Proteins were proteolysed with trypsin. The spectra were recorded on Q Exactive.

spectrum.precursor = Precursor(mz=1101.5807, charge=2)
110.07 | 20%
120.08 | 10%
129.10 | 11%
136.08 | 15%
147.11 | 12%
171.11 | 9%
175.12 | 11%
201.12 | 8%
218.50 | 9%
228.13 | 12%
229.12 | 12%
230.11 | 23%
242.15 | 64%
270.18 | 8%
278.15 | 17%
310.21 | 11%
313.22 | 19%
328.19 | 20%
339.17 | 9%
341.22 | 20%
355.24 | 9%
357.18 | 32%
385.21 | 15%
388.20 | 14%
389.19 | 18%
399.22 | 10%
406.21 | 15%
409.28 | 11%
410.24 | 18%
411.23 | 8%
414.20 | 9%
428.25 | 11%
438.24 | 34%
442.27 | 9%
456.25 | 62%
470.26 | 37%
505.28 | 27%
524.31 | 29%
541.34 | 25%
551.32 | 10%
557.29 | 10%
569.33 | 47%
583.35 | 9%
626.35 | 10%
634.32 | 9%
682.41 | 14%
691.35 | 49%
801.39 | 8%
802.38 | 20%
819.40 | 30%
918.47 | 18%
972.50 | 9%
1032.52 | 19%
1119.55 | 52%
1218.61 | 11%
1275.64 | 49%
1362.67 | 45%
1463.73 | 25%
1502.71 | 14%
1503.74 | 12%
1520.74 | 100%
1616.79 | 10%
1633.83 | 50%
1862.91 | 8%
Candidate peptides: {"AGLVDILGTSGVSNVQGEVQMK": "99%"}
Mass error: +4.8 ppm
Share of listed intensity explained: 79%
Bonds covered: 19 of 21
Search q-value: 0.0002
Ions assigned: 129.10: y1-H2O | 147.11: y1 | 171.11: int. GL | 201.12: int. DI-CO | 228.13: int. VQ | 229.12: int. DI | 242.15: b3 | 270.18: int. GLV | 278.15: y2 | 313.22: a4 | 328.19: int. LVD | 339.17: int. EVQ-H2O | 341.22: b4 | 357.18: int. EVQ | 385.21: int. GLVD | 388.20: y3-H2O | 389.19: y3-NH3 | 399.22: int. DILG | 406.21: y3 | 414.20: int. VQGE | 428.25: a5 | 438.24: b5-H2O | 456.25: b5 | 505.28: y4 | 541.34: a6 | 551.32: b6-H2O | 569.33: b6 | 634.32: y5 | 682.41: b7 | 691.35: y6 | 801.39: y7-H2O | 802.38: y7-NH3 | 819.40: y7 | 918.47: y8 | 972.50: y19-NH3 2+ | 1032.52: y9 | 1119.55: y10 | 1218.61: y11 | 1275.64: y12 | 1362.67: y13 | 1463.73: y14 | 1520.74: y15 | 1616.79: y16-NH3 | 1633.83: y16